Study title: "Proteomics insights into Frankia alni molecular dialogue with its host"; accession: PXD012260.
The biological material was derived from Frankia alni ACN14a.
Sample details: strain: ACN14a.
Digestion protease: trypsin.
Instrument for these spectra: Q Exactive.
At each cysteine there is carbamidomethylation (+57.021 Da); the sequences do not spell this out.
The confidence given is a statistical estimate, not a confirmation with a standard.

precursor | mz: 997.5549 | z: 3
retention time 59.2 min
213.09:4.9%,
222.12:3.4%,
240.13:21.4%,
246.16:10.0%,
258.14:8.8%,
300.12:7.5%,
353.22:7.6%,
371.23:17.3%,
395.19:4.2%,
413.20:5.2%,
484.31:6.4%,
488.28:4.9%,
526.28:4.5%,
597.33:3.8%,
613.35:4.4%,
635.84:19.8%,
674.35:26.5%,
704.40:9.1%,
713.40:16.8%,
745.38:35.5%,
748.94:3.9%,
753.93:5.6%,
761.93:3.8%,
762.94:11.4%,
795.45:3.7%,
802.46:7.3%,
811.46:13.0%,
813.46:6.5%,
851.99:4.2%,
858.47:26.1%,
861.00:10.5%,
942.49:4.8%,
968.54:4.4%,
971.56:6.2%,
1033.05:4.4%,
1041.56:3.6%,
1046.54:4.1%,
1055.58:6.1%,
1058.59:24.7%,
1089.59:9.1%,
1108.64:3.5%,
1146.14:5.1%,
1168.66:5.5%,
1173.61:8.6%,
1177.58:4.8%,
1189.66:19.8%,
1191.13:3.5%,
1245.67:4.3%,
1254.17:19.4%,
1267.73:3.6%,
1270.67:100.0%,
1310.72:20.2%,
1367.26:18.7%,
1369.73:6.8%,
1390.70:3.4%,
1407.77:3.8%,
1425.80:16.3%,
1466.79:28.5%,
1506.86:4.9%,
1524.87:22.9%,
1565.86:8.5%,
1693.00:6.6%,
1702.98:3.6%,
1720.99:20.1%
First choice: EKLLESLLERVDVPVPDSLLAGEIEAR (almost certain, 99%)
Mods: none | Calculated mass: 2989.6336 Da | Precursor error: +3.1 ppm | Share of listed intensity explained: 89% | Bond coverage: 20 of 26 | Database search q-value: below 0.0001 | Source protein: Trigger factor (tig, Q0RPH4) | Protein's organism: Frankia alni | Order taken from the database: E1-K2, R10-D12, G22-E23, I24-E25, A26-R27
Labelled peaks: 246.16 y2, 488.28 y4, 674.35 y6, 745.38 y7, 858.47 y8, 971.56 y9, 1058.59 y10, 1173.61 y11, 1270.67 y12, 635.84 y12++, 1369.73 y13, 1466.79 y14, 1565.86 y15, 968.54 y18++, 1033.05 y19++, 1089.59 y20++, 1146.14 y21++, 1189.66 y22++, 1254.17 y23++, 1310.72 y24++, 1367.26 y25++, 258.14 b2, 371.23 b3, 484.31 b4, 1425.80 b12, 713.40 b12++, 1524.87 b13, 762.94 b13++, 811.46 b14++, 1720.99 b15, 861.00 b15++, 1041.56 y10-NH3, 240.13 b2-H2O, 353.22 b3-H2O, 704.40 b12-H2O++, 1506.86 b13-H2O, 753.93 b13-H2O++, 802.46 b14-H2O++, 1702.98 b15-H2O, 851.99 b15-H2O++, 1693.00 a15, 213.09 internal PD, 300.12 internal PDS, 413.20 internal PDSL, 526.28 internal PDSLL, 597.33 internal PDSLLA